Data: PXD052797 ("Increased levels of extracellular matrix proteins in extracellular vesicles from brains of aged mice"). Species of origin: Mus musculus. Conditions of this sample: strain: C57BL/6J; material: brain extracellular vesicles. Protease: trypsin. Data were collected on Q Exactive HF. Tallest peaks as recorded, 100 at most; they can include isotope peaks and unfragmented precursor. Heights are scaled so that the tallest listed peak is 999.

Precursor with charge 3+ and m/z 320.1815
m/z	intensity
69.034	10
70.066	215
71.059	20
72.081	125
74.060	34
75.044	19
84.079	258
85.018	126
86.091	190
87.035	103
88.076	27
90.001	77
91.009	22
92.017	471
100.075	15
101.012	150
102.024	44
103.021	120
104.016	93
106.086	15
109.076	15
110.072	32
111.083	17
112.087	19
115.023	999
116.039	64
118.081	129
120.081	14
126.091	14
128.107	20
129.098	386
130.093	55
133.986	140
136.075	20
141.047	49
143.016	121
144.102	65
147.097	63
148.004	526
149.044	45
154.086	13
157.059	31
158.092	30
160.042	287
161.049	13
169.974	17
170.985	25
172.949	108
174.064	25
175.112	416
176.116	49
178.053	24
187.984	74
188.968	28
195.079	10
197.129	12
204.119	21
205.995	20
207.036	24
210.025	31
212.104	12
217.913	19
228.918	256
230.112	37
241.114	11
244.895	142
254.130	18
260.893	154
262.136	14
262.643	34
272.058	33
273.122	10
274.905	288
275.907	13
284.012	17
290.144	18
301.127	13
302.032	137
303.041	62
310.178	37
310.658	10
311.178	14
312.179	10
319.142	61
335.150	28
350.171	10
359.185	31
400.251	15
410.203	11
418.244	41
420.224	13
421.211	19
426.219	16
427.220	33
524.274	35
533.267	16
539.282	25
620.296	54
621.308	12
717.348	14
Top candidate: LKPSDKDR
Estimated confidence: 90%
Mods: none; Precursor mass error: -1.7 ppm; Explained intensity: 7%; Backbone bonds with an ion: 5 of 7; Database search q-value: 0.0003; Protein: Protein kinase C alpha type (Prkca, P20444); Organism: Mus musculus; Measured neutral mass: 957.523 Da; Residues whose order the peaks leave open: L1-K2, D7-R8
Interpreted peaks: y2+ at 290.144 | y3+ at 418.244 | y4+ at 533.267 | y5+ at 620.296 | y5++ at 310.658 | y6+ at 717.348 | y6++ at 359.185 | y1-NH3+ at 158.092 | y2-NH3+ at 273.122 | y6-H2O++ at 350.171 | b5-NH3+ at 524.274 | b5-NH3++ at 262.643 | imm P at 70.066 | imm R-NH3 at 112.087